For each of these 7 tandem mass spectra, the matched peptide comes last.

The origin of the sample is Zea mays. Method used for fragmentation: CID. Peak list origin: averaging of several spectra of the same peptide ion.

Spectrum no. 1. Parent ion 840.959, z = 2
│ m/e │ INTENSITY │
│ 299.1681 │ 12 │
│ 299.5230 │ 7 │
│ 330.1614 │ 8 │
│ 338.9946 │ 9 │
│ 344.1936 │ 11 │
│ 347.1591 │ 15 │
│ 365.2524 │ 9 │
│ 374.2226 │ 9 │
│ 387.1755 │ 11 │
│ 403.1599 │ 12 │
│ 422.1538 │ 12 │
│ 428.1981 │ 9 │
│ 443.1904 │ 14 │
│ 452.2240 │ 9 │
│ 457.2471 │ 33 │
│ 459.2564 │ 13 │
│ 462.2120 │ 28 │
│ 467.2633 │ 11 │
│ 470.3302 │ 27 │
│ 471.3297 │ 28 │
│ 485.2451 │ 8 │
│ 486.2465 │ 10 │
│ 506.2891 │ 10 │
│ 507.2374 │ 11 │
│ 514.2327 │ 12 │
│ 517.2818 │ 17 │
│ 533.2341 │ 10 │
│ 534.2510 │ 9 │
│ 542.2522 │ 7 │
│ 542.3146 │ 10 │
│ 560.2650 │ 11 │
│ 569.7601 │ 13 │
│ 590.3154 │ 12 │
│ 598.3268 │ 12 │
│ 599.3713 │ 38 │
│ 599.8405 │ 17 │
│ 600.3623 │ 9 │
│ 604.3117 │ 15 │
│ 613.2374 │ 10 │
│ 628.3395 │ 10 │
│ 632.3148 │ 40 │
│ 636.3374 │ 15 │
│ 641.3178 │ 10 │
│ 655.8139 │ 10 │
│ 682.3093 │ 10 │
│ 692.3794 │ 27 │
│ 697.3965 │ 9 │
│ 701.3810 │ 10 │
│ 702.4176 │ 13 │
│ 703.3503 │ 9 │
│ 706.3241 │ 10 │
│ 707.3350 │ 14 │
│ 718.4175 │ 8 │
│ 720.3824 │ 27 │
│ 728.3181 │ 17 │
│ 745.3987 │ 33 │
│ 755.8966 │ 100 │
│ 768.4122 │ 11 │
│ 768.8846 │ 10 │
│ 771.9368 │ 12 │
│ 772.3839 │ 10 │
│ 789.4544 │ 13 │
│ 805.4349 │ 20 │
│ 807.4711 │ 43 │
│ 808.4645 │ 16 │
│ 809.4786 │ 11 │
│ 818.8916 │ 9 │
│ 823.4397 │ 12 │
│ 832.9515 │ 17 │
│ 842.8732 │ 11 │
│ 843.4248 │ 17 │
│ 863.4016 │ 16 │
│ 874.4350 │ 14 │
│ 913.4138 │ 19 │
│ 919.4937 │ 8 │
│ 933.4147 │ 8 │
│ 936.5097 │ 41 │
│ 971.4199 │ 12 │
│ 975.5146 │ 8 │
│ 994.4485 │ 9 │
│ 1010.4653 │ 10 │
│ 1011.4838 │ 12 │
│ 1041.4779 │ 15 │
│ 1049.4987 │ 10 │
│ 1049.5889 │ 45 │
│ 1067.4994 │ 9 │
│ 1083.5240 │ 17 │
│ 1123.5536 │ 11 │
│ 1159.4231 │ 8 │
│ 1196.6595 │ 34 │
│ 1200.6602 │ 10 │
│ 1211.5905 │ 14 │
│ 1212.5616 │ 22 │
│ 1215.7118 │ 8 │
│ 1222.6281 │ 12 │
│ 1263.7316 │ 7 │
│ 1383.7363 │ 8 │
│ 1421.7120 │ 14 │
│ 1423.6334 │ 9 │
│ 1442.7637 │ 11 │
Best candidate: AVAGWFLEHAEPLLK (prob. 99%)
Chemical formula: C81H121N19O20
Interpreted peaks:
299.17,b4
457.25,a5
462.21,internal AGWF
470.33,y4
485.25,b5
590.32,y10-17^2
599.37,y5
604.31,a6
632.31,b6
720.38,y12^2
745.40,b7
755.90,y13^2
789.45,y7-18
805.43,y14^2
807.47,y7
808.46,y7 M+1
809.48,y7 M+2
874.44,b8
936.51,y8
1049.59,y9
1196.66,y10
1421.71,b13

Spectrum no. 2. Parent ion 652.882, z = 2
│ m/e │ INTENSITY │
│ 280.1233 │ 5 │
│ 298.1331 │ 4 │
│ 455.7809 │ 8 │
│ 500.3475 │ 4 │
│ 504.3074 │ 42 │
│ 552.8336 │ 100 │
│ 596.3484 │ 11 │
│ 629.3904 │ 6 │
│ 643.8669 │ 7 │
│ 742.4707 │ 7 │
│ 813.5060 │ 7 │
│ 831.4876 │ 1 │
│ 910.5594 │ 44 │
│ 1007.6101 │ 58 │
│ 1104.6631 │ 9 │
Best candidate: [Acetyl]-ASPPPALEILVR (prob. 99%)
Chemical formula: C60H101N15O17
Interpreted peaks:
280.12,b3-18
298.13,b3
455.78,y8^2
500.35,y4
504.31,y9^2
552.83,y10^2
596.35,y11^2
629.39,y5
643.87,p-18^2
742.47,y6
813.51,y7
910.56,y8
1007.61,y9
1104.66,y10

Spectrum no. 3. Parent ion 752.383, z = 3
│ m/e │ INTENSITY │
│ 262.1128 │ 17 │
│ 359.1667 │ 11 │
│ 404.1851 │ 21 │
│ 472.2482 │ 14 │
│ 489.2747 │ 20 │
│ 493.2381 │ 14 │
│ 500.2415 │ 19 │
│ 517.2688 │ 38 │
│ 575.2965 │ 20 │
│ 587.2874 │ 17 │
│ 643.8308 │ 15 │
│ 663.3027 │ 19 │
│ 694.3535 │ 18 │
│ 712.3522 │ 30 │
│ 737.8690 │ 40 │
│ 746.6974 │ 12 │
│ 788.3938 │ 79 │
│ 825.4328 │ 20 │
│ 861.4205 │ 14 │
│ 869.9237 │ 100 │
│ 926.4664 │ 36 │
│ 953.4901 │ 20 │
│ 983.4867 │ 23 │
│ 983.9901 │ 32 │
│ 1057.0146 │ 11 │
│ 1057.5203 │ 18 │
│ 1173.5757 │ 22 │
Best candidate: AAFNLYTSTLGYQIHDIEAK (prob. 99%)
Chemical formula: C103H155N25O32
Interpreted peaks:
262.11,internal FN
404.19,b4
489.27,a5
500.24,b5-17
517.27,b5
575.30,y5
587.29,y10^2
643.83,y11^2
663.30,b6-17
694.35,y12^2
712.35,y6
737.87,y13^2
746.70,p-17^3
788.39,y14^2
825.43,y7
869.92,y15^2
926.47,y16^2
953.49,y8
983.49,y17^2
983.99,y17^2 M+1
1057.01,y18^2
1057.52,y18^2 M+1
1173.58,y10

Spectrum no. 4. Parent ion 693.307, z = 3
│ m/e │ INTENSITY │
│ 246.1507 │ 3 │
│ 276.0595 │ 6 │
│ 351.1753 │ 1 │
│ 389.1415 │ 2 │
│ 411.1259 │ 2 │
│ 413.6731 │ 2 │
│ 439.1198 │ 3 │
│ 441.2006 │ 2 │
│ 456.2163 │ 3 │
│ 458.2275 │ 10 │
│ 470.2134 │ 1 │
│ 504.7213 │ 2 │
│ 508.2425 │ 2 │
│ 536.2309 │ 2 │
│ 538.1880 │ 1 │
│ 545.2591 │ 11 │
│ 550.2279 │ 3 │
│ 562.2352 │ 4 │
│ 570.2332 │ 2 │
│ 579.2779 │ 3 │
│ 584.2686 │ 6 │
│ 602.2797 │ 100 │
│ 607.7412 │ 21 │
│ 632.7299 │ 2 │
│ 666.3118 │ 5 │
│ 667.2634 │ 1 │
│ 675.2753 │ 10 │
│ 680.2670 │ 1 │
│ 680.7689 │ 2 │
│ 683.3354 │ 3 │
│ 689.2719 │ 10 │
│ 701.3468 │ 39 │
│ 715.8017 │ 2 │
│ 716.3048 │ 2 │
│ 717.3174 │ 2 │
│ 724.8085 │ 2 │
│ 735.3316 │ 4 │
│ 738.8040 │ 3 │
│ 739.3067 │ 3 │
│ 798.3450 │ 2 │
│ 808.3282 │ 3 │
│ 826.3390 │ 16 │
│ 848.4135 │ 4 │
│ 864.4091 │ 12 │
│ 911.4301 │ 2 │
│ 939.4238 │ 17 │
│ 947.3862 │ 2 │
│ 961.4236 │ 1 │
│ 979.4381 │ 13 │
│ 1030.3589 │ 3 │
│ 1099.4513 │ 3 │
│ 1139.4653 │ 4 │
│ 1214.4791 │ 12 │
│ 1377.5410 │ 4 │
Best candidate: ALDAHASC[Carbamidomethyl]IC[Carbamidomethyl]DYVGSPDAR (prob. 99%)
Chemical formula: C85H132N26O31S2
Interpreted peaks:
246.15,y2
276.06,internal C[Carbamidomethyl]D
351.18,y7^2
389.14,internal IC[Carbamidomethyl]D
413.67,b8^2
439.12,internal C[Carbamidomethyl]DY
441.20,y4-17
458.23,y4
470.21,b9^2
508.24,b5
538.19,internal C[Carbamidomethyl]DYV
545.26,y5
550.23,b10^2
570.23,y10^2
579.28,b6
584.27,y6-18
602.28,y6
607.74,b11^2
666.31,b7
680.27,b12-18^2
680.77,b12-18^2 M+1
683.34,y7-18
689.27,b12^2
701.35,y7
738.80,b13^2
739.31,b13^2 M+1
798.35,a8
808.33,b8-18
826.34,b8
864.41,y8
911.43,a9
939.42,b9
947.39,y17^2
961.42,y9-18
979.44,y9
1099.45,b10
1139.47,y10
1214.48,b11
1377.54,b12

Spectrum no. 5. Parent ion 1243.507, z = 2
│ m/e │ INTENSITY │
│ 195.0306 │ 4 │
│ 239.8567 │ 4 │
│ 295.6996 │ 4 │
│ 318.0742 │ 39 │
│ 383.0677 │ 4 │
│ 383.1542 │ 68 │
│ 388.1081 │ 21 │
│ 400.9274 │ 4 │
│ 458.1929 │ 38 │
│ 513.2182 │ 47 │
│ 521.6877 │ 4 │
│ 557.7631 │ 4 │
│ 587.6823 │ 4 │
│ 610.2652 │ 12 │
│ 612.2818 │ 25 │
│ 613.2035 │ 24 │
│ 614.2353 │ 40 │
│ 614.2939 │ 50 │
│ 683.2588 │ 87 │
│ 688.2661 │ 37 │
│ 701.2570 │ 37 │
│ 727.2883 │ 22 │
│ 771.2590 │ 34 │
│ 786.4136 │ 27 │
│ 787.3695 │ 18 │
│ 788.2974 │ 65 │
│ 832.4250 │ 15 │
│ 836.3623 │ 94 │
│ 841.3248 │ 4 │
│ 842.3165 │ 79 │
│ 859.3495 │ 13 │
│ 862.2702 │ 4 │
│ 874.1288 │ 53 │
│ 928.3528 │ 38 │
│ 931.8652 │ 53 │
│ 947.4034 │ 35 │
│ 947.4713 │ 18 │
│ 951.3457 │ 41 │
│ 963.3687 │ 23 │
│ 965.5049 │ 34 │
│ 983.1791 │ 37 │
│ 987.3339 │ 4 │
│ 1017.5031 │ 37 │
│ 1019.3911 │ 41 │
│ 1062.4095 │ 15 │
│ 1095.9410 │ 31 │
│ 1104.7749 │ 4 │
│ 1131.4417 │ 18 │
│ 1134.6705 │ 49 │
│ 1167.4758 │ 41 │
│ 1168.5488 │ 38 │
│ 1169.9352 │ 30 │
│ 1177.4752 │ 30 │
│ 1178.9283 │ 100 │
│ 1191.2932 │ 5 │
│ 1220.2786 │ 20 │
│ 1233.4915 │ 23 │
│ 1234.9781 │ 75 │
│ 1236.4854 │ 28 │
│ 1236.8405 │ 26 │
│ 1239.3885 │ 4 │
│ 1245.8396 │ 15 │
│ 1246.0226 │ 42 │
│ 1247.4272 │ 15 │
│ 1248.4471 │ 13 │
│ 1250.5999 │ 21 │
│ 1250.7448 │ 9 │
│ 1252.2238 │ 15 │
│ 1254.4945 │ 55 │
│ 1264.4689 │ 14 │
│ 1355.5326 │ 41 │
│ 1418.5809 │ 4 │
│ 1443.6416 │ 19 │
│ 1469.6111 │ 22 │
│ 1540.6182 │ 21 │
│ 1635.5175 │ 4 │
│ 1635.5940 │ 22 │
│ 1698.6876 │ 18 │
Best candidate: AQEEDQSASANTSDSEPEPHDEL (prob. 99%)
Chemical formula: C98H148N28O48
Interpreted peaks:
458.19,b4
513.22,y4
610.27,y5
683.26,b6-18
701.26,b6
771.26,b7-17
788.30,b7
836.36,y7
841.32,b8-18
842.32,b8-17
859.35,b8
928.35,b9-18
947.40,y8-18
1131.44,b11
1167.48,y10
1234.98,p-17^2
1236.49,y11-18
1254.49,y11
1355.53,y12
1469.61,y13
1540.62,y14
1698.69,y16

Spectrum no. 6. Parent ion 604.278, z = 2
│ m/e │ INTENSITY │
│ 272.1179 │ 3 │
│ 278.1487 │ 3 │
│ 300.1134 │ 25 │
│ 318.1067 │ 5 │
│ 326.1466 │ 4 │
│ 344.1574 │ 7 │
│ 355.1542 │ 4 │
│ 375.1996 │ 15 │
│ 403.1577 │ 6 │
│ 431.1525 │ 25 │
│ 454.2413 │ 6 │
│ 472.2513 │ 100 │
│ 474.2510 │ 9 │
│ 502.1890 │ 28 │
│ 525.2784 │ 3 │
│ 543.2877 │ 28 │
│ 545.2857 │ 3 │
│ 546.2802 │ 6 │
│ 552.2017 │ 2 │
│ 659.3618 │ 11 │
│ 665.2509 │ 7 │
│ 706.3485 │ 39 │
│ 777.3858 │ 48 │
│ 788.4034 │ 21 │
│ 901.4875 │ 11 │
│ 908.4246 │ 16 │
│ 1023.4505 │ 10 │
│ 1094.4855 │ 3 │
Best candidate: [Acetyl]-AADMAYAPPMK (prob. 99%)
Chemical formula: C53H82N12O16S2
Interpreted peaks:
272.12,a3
278.15,y2
300.11,b3
318.11,internal ADM
326.15,internal PPM
375.20,y3
403.16,a4
431.15,b4
454.24,y4-18
472.25,y4
502.19,b5
543.29,y5
665.25,b6
706.35,y6
777.39,y7
908.42,y8
1023.45,y9
1094.49,y10

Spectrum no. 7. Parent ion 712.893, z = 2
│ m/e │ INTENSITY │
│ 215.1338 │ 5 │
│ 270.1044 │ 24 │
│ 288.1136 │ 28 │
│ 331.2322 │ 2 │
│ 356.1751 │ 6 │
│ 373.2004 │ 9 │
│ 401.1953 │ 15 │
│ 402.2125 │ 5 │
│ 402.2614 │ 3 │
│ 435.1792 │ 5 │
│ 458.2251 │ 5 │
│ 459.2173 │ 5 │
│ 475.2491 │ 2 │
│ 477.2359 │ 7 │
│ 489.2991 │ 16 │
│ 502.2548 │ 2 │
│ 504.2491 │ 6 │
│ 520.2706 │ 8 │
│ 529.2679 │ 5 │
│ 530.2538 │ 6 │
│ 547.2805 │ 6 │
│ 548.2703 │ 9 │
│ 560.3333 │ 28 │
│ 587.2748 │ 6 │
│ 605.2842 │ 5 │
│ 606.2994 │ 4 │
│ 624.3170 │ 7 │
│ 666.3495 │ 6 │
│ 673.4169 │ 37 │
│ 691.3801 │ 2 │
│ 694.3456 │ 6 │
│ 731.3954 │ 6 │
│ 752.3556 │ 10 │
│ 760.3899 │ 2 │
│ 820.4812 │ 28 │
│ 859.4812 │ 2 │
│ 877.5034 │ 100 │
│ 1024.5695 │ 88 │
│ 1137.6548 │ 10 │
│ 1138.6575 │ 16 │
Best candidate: ASELFGFIASALAK (prob. 99%)
Chemical formula: C67H105N15O19
Interpreted peaks:
270.10,b3-18
288.11,b3
331.23,y3
373.20,a4
401.20,b4
402.26,y4
477.24,internal SELF
489.30,y5
520.27,a5
530.25,b5-18
548.27,b5
560.33,y6
587.27,b6-18
605.28,b6
673.42,y7
752.36,b7
820.48,y8
859.48,y9-18
877.50,y9
1024.57,y10
1137.65,y11